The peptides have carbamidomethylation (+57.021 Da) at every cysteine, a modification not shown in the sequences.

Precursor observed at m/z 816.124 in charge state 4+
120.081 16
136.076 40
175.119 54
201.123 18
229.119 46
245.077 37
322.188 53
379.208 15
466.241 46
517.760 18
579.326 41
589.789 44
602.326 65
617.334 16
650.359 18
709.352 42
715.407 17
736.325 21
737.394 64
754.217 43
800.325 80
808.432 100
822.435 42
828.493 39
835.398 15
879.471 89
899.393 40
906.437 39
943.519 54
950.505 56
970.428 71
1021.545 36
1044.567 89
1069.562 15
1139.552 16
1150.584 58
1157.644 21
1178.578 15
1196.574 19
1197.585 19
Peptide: KM[Oxidation]DLIDLEDETIDAEVMNSLAVTM[Oxidation]DDFR - 55%; alternatively KMDLIDLEDETIDAEVM[Oxidation]NSLAVTM[Oxidation]DDFR - 5%
Positional isomers that this scan does not fully resolve.
Measured neutral mass: 3260.467 Da
Identified fragments, taking the likeliest candidate:
- y6, 800.325
- y8, 970.428
- y1, 175.119
- y2, 322.188
- y7, 899.393
- y8-CH4SO, 906.437
- y6-CH4SO, 736.325
- immonium F, 120.081
- b5, 617.334
- y7-CH4SO, 835.398

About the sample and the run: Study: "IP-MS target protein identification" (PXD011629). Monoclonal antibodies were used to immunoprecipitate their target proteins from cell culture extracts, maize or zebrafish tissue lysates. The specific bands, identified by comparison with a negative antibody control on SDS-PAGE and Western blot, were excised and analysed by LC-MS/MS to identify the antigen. Cleavage enzyme: trypsin. Tandem mass spectra were obtained by HCD.